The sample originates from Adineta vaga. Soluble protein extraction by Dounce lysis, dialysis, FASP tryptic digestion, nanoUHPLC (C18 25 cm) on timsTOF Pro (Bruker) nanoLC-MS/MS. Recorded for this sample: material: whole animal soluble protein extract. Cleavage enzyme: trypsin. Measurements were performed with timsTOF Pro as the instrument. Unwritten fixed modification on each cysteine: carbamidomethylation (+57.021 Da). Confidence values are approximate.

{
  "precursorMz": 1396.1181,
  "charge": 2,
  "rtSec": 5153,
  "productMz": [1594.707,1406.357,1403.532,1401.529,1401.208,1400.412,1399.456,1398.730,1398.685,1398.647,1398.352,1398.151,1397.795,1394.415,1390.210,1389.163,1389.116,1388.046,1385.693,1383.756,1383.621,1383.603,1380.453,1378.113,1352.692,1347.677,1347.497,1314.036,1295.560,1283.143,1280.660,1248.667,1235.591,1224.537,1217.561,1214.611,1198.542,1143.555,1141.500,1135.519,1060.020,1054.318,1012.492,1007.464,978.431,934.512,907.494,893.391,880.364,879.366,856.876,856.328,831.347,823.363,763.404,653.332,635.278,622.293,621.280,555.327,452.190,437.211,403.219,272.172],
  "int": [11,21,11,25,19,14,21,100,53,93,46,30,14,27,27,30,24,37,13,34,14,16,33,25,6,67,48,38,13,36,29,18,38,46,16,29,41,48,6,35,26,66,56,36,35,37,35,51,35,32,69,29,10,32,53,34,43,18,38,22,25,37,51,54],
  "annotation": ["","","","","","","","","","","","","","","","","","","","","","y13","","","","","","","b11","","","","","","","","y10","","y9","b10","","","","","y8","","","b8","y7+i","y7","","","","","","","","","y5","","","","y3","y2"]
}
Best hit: TPETTYEALECLGGAGYVEESMMPR (very likely)
Formula: C118H183N29O43S3; Calculated monoisotopic mass: 2790.2187 Da; Matched intensity: 19%; Cleavages seen: 11 of 24; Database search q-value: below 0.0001; Measured neutral mass: 2790.222 Da; Order not shown by the fragments: T1-A8, L9-E10, G13-A15, S21-M22, P24-R25